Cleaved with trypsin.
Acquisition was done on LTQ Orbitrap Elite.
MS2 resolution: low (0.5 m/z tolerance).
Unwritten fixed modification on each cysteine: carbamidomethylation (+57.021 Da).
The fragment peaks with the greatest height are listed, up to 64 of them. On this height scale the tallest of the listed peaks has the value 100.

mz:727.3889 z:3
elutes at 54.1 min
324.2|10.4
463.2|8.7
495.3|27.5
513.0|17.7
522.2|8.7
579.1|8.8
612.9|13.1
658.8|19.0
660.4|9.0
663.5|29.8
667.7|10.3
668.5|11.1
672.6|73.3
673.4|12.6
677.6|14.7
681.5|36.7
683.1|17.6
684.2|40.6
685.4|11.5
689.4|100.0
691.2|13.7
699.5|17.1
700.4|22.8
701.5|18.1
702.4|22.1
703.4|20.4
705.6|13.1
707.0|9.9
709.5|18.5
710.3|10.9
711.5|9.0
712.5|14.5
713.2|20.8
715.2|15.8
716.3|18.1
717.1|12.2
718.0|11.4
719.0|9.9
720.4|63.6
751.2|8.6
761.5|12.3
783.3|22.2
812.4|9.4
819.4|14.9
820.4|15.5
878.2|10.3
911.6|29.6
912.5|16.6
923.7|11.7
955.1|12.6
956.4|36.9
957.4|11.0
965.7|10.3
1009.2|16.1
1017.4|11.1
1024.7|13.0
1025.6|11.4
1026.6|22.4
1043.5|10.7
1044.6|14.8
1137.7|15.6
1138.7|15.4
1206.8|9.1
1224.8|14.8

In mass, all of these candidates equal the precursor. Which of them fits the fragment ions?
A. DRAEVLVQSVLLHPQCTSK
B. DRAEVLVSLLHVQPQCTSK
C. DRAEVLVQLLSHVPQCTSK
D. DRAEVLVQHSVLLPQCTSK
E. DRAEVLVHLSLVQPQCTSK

C.

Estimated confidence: firm
Peak annotations: 689.4 is y18^3, 672.6 is b12-H2O^2, 720.4 is y6, 684.2 is b6, 956.4 is y8, 681.5 is b12^2, 911.6 is b8, 495.3 is y4, 783.3 is b7, 702.4 is y6-H2O, 513.0 is b9^2, 699.5 is y12^2, 912.5 is b8 iso1, 1137.7 is b10, 819.4 is y7, 1224.8 is b11, 612.9 is b11^2, 1024.7 is b9, 955.1 is y17^2, 923.7 is b16^2, 685.4 is b6 iso1, 957.4 is y8 iso1, 1043.5 is y9, 579.1 is y10^2, 522.2 is y9^2